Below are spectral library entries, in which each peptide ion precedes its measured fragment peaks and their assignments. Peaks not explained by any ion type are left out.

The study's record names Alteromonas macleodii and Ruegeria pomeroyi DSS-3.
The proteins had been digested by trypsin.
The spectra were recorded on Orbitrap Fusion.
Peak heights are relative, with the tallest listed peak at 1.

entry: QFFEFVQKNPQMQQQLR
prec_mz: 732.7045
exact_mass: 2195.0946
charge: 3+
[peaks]
	175.119 0.139 = y1
	198.123 0.058 = int PQ-CO
	219.149 0.079 = int FV-CO
	226.118 0.192 = int PQ
	228.134 0.085 = int VQ
	243.146 0.036 = int KN
	247.144 0.047 = int FV
	248.139 0.345 = a2
	249.122 0.098 = int FE-CO
	257.124 0.023 = int QQ
	257.160 0.080 = int QK
	258.124 0.197 = b2-H2O
	259.107 0.066 = b2-NH3
	267.149 0.036 = int FF-CO
	276.134 0.151 = b2
	277.117 0.428 = int FE
	288.203 0.068 = y2
	295.143 0.031 = int FF
	356.228 0.022 = int VQK
	357.158 0.025 = int PQM
	371.203 0.064 = int QKN
	375.202 0.064 = int FVQ
	405.191 0.066 = b3-H2O
	406.175 0.179 = b3-NH3
	416.261 0.082 = y3
	423.202 0.074 = b3
	424.186 0.164 = int FFE
	470.272 0.055 = int VQKN
	506.252 0.067 = y8-NH3^2
	514.768 0.217 = y8^2
	523.254 0.030 = int FEFV
	527.295 0.028 = y4-NH3
	534.234 0.105 = b4-H2O
	535.220 0.162 = b4-NH3
	544.320 0.134 = y4
	575.786 0.040 = b9-H2O^2
	635.837 0.065 = y10^2
	655.357 0.040 = y5-NH3
	672.378 0.231 = y5
	681.302 0.118 = b5-H2O
	682.291 0.089 = b5-NH3
	691.357 0.068 = y11-NH3^2
	699.867 0.031 = y11^2
	726.699 0.026 = precursor-H2O^3
	749.402 0.035 = y12^2
	780.371 0.080 = b6-H2O
	786.394 0.022 = y6-NH3
	803.418 0.407 = y6
	814.419 0.033 = y13-NH3^2
	822.933 0.043 = y13^2
	823.435 0.047 = y13^2 M+1
	887.458 0.028 = y14^2
	908.429 0.070 = b7-H2O
	914.451 0.076 = y7-NH3
	931.477 0.124 = y7
	952.477 0.024 = y15-NH3^2
	960.989 0.047 = y15^2
	1011.503 0.083 = b16^2
	1028.530 1.000 = y8
	1036.526 0.036 = b8-H2O
	1125.549 0.040 = y9-NH3
	1142.572 0.377 = y9
	1151.556 0.063 = b9-NH3
	1253.639 0.021 = y10-NH3
	1270.667 0.130 = y10
	1381.703 0.024 = y11-NH3
	1398.726 0.065 = y11
Posterior probability: 99%

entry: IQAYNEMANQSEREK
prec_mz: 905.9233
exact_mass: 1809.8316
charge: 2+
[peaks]
	172.108 0.053 = int QA-CO
	200.103 0.099 = int QA
	207.113 0.066 = int AY-CO
	214.155 0.055 = a2
	225.123 0.206 = b2-NH3
	235.107 0.052 = int AY
	242.150 1.000 = b2
	244.092 0.093 = int NE
	258.145 0.021 = y2-H2O
	278.114 0.055 = int YN
	296.160 0.017 = b3-NH3
	313.186 0.722 = b3
	349.150 0.056 = int AYN
	363.166 0.071 = int QAY
	375.133 0.058 = int NEM
	407.156 0.068 = int YNE
	415.228 0.016 = y3-NH3
	432.255 0.174 = y3
	476.251 0.053 = b4
	478.193 0.098 = int AYNE
	561.297 0.078 = y4
	573.269 0.052 = b5-NH3
	611.281 0.043 = y10^2
	631.297 0.019 = y5-NH3
	648.331 0.191 = y5
	659.300 0.017 = y11-H2O^2
	668.299 0.079 = y11^2
	702.312 0.056 = b6-NH3
	719.338 0.057 = b6
	749.830 0.154 = y12^2
	758.376 0.041 = y6-H2O
	759.366 0.044 = y6-NH3
	776.396 0.125 = y6
	776.836 0.043 = y13-NH3^2
	785.348 0.256 = y13^2
	832.363 0.064 = b7-H2O
	833.368 0.069 = b7-H2O M+1
	840.371 0.099 = y14-H2O^2
	840.874 0.114 = y14-NH3^2
	849.378 0.107 = y14^2
	872.422 0.045 = y7-H2O
	873.406 0.072 = y7-NH3
	890.430 0.338 = y7
	896.919 0.025 = precursor-H2O^2
	897.412 0.157 = precursor-NH3^2
	944.451 0.074 = y8-NH3
	961.470 0.515 = y8
	1075.474 0.093 = y9-NH3
	1092.510 0.476 = y9
	1203.542 0.048 = y10-H2O
	1221.552 0.335 = y10
	1317.589 0.024 = y11-H2O
	1318.579 0.111 = y11-NH3
	1335.594 0.642 = y11
	1481.635 0.096 = y12-NH3
	1498.653 0.475 = y12
	1535.673 0.051 = b13
	1551.671 0.024 = y13-H2O
	1552.679 0.172 = y13-NH3
	1569.694 0.885 = y13
	1697.763 0.040 = y14
Posterior probability: 99%

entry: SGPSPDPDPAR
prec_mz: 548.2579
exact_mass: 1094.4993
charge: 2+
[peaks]
	155.082 0.051 = int GP
	157.097 0.254 = int PS-CO
	167.082 0.104 = int PS-H2O
	175.119 0.134 = y1
	185.092 0.269 = int PS
	213.087 0.151 = int PD
	214.119 0.016 = a3
	224.103 0.053 = b3-H2O
	242.114 0.128 = b3
	278.148 0.054 = y5^2
	282.109 0.026 = int SPD-H2O
	284.124 0.069 = int DPA
	300.120 0.021 = int SPD
	301.151 0.066 = a4
	311.136 0.138 = b4-H2O
	325.199 0.019 = y3-H2O
	326.182 0.041 = y3-NH3
	329.146 0.089 = b4
	335.662 0.011 = y6^2
	339.168 0.014 = int GPSP
	343.209 0.867 = y3
	384.188 0.191 = y7^2
	397.173 0.051 = int PSPD
	408.189 0.018 = b5-H2O
	418.700 0.029 = y8-H2O^2
	425.167 0.044 = int PDPD
	427.705 0.040 = y8^2
	458.237 0.016 = y4
	476.231 0.058 = y9^2
	504.740 0.011 = y10^2
	523.213 0.011 = b6-H2O
	537.275 0.020 = y5-H2O
	538.263 0.018 = y5-NH3
	541.223 0.017 = b6
	555.290 1.000 = y5
	609.254 0.019 = int PSPDPD
	670.317 0.073 = y6
	750.341 0.010 = y7-NH3
	767.370 0.483 = y7
	854.401 0.141 = y8
	951.456 0.025 = y9
Posterior probability: 99%

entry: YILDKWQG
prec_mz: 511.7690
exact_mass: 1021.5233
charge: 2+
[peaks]
	159.091 0.075 = imm(W)
	186.087 0.057 = y2-H2O
	187.071 0.027 = y2-NH3
	204.097 0.029 = y2
	249.159 1.000 = a2
	277.154 0.135 = b2
	342.203 0.013 = int ILD
	357.213 0.119 = int LDK
	373.150 0.061 = y3-NH3
	390.177 0.083 = y3
	430.208 0.043 = int DKW
	443.238 0.019 = int KWQ
	470.299 0.014 = int ILDK
	501.246 0.020 = y4-NH3
	518.272 0.068 = y4
	543.292 0.258 = int LDKW
	558.269 0.016 = int DKWQ
	616.271 0.020 = y5-NH3
	633.298 0.083 = y5
	729.357 0.034 = y6-NH3
	746.382 0.208 = y6
	859.464 0.023 = y7
Posterior probability: 99%

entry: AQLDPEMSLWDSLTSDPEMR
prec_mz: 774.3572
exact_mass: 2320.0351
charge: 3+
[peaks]
	159.091 0.349 = imm(W)
	175.119 0.190 = y1
	183.076 0.151 = b2-NH3
	200.103 0.538 = b2
	306.159 0.185 = y2
	313.186 0.049 = b3
	342.130 0.059 = int DPE
	357.176 0.057 = int QLD
	514.242 0.047 = y4-H2O
	532.255 1.000 = y4
	654.310 0.049 = b6
	734.304 0.208 = y6
	835.350 0.429 = y7
	948.456 0.052 = y8
	985.469 0.131 = b9
	1035.493 0.069 = y9
	1150.503 0.069 = y10
	1336.601 0.123 = y11
Posterior probability: 90%